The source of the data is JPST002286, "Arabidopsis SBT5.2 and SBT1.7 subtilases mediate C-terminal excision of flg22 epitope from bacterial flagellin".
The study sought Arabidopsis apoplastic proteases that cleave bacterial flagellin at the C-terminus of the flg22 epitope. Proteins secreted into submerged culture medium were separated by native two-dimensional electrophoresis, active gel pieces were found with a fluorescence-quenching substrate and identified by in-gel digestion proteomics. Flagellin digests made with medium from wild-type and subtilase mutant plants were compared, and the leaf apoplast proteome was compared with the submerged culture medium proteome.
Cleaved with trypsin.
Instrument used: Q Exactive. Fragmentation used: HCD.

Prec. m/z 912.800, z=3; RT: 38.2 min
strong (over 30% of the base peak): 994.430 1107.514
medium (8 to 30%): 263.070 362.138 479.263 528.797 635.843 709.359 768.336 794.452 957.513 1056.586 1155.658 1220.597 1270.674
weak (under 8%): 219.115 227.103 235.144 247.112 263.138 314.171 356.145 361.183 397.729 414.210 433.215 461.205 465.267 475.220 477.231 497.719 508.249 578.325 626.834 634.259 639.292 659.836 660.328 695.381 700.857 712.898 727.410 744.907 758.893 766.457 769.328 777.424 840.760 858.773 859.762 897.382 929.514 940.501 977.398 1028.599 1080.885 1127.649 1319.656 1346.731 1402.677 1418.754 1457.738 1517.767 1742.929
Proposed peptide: QERPLAVYVVDM[Oxidation]VLLPEEMFGER
Posterior probability: 0.99
Competing matches: -
Modifications: oxidation on M12
Chemical formula: C122H194N30O37S2
Theoretical neutral mass: 2735.3663 Da
Matched intensity: 89%
Bonds covered: 16 of 22
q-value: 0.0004
Peak assignments:
994.430	y8+
1107.514	y9+
1220.597	y10+
957.513	b8+
794.452	b7+
1056.586	b9+
362.138	int VDM[Oxidation]
1155.658	b10+
635.843	b11++
1270.674	b11+
479.263	b8++
528.797	b9++
709.359	b12++
263.070	int DM[Oxidation]
768.336	y6+
695.381	b6+
497.719	y8++
639.292	y5+
1319.656	y11+
897.382	y7+
578.325	b10++
361.183	y3+
356.145	int PEE
397.729	b7++
1127.649	a10+
508.249	y4+
758.893	b13++
626.834	b11-H2O++
766.457	a7+
263.138	int VY
929.514	a8+
235.144	int VY-CO
475.220	int DM[Oxidation]VL
477.231	int YVVD
977.398	y8-NH3+
314.171	int VVD
660.328	y11++
247.112	int M[Oxidation]V
461.205	int VVDM[Oxidation]
227.103	int PE
700.857	b12-NH3++
1742.929	b15+
777.424	b7-NH3+
219.115	int M[Oxidation]V-CO
414.210	b3+